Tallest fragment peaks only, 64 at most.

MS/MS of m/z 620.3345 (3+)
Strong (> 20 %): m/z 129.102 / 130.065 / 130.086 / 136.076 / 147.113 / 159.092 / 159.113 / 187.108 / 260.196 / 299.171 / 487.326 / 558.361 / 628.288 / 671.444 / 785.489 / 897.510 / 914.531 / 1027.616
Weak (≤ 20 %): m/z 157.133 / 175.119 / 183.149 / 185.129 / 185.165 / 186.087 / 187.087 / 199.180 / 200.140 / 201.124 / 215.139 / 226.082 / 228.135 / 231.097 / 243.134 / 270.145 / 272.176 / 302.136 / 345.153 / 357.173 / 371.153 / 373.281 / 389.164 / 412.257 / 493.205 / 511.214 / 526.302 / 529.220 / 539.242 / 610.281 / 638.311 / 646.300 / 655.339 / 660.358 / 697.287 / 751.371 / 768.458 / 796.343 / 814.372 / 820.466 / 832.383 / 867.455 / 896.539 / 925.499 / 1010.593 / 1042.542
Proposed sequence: VSTEASAWLENIANLIK
Est. probability: 99%
PTMs: none
Molecular formula: C83H135N21O27
Calculated monoisotopic mass: 1857.9836 Da
Bond coverage: 11 of 16
Precursor neutral mass: 1857.982 Da
Peak identities:
* 159.092 = imm W
* 558.361 = y5
* 914.531 = y8
* 785.489 = y7
* 299.171 = NIA internal
* 147.113 = y1
* 129.102 = y1-H2O
* 159.113 = a2
* 1027.616 = y9
* 487.326 = y4
* 671.444 = y6
* 260.196 = y2
* 187.108 = b2
* 897.510 = y8-NH3
* 130.086 = y1-NH3
* 628.288 = b7-H2O
* 200.140 = NI-CO internal
* 243.134 = LE internal
* 646.300 = b7
* 832.383 = b8
* 228.135 = NI internal
* 186.087 = AN internal
* 215.139 = LE-CO internal
* 373.281 = y3
* 412.257 = IANL internal
* 389.164 = STEA internal
* 185.129 = IA internal
* 814.372 = b8-H2O
* 157.133 = IA-CO internal
* 302.136 = TEA internal
* 345.153 = SAW internal
* 270.145 = b3-H2O
* 768.458 = y7-NH3
* 231.097 = TE internal
* 1010.593 = y9-NH3

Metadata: Organism: Maribacter sp. MAR_2009_72. Sample details: strain: MAR_2009_72 (DSM 29384); material: cells; medium: HaHa_100V with 0.3 g/L casamino acids; treatment: galactose; dose: 2 g/L; time: harvest at OD600 0.25. Digestion protease: trypsin. Recorded with HCD fragmentation (instrument: Q Exactive HF).